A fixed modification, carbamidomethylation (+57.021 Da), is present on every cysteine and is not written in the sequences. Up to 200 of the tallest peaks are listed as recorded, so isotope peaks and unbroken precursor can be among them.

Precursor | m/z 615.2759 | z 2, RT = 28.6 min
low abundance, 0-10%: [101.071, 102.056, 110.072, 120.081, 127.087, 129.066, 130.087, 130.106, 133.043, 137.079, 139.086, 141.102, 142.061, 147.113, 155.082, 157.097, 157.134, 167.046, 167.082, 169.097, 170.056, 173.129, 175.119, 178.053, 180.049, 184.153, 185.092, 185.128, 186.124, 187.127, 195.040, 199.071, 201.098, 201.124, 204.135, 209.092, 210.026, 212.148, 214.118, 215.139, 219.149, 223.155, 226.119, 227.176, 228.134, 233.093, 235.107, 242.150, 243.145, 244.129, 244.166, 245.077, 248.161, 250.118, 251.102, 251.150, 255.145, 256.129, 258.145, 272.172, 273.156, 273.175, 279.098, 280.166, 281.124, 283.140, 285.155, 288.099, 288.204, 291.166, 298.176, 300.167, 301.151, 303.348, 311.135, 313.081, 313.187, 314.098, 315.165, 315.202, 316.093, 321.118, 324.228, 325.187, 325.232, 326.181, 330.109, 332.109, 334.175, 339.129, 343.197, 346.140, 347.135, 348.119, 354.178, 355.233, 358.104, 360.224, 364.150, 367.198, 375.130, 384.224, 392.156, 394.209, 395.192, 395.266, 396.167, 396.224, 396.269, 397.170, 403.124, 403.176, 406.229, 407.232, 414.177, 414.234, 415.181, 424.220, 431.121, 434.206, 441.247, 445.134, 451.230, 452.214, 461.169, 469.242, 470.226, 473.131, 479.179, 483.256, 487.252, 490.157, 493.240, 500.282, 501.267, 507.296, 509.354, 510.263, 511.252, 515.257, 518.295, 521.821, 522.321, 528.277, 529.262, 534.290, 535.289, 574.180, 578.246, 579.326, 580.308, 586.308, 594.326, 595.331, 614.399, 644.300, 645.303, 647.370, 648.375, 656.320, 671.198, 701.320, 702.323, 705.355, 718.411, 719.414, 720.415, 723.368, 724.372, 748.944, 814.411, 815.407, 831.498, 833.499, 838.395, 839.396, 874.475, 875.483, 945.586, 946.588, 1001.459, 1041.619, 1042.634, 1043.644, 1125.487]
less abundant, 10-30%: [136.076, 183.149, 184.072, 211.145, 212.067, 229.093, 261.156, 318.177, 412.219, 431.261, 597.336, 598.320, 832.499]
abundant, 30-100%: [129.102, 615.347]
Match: NNYDESFVNK
Certainty: firm, 99%
Monoisotopic mass: 1228.5360 Da; Bond coverage: 8 of 9; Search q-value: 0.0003
Identified fragments: 102.056: immonium E; 120.081: immonium F; 129.102: y(1)-H2O+; 130.087: y(1)-NH3+; 130.106: y(1)-H2O+ 13C; 136.076: immonium Y; 137.079: immonium Y 13C; 147.113: y(1)+; 201.098: a(2)+; 212.067: b(2)-NH3+; 229.093: b(2)+; 243.145: y(2)-H2O+; 244.129: y(2)-NH3+; 261.156: y(2)+; 314.098: int DES-H2O; 332.109: int DES; 334.175: int SFV; 343.197: y(3)-NH3+; 346.140: int ESF-H2O; 360.224: y(3)+; 364.150: int ESF; 375.130: b(3)-NH3+; 392.156: b(3)+; 479.179: int DESF; 490.157: b(4)-NH3+; 507.296: y(4)+; 594.326: y(5)+; 595.331: y(5)+ 13C; 705.355: y(6)-H2O+; 723.368: y(6)+; 724.372: y(6)+ 13C; 838.395: y(7)+; 839.396: y(7)+ 13C; 1001.459: y(8)+

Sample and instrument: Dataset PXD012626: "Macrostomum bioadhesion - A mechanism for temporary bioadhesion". The sample was obtained from Macrostomum lignano. Protease for the digest: trypsin. Instrument and fragmentation method: Q Exactive, HCD.